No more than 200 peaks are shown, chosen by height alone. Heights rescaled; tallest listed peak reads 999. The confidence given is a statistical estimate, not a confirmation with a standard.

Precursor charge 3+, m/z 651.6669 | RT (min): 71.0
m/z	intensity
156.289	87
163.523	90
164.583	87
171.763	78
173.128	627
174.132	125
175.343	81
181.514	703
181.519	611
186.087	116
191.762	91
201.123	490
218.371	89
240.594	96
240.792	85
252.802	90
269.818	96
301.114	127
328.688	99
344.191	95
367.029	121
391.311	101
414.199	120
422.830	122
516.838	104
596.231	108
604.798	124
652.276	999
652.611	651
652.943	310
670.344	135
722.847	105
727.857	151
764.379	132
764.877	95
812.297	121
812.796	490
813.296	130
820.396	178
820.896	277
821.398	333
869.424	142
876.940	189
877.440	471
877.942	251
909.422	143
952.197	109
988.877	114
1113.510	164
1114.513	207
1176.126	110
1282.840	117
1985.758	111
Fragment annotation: 173.128 a2, 174.132 a2 iso1, 201.123 b2, 301.114 internal-NAD, 414.199 internal-LNAD, 604.798 y10-H2O++, 670.344 y11++, 727.857 y12++, 764.379 b14-NH3++, 764.877 b14-NH3++ iso1, 820.396 y14++, 820.896 y14++ iso1, 821.398 y14++ iso2, 876.940 y15++, 909.422 y7, 1113.510 y9, 1114.513 y9 iso1
Candidates, best first:
1. SLLNADLIGFHTFDYAR (prob. 90%)
Mods: none | Intensity explained: 33% | From protein: Uncharacterized protein (CHLRE_06g278221v5, A0A2K3DP79) | Protein positions: 240-256

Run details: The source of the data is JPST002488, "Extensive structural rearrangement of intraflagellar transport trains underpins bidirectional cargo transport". The material is from Chlamydomonas reinhardtii. Conditions of this sample: strain: CC-4422 (dhc1b-3, mt+); genotype: dhc1b-3 temperature-sensitive dynein-2 heavy chain mutant; material: cilia; treatment: 34 °C for 10 hours, in situ DSSO cross-linking; medium: Tris-acetate-phosphate (TAP); extract: DSSO cross-linked peptides, size exclusion chromatography fraction; fraction: SEC C4. Digest: trypsin. The peptides were measured on Orbitrap Eclipse.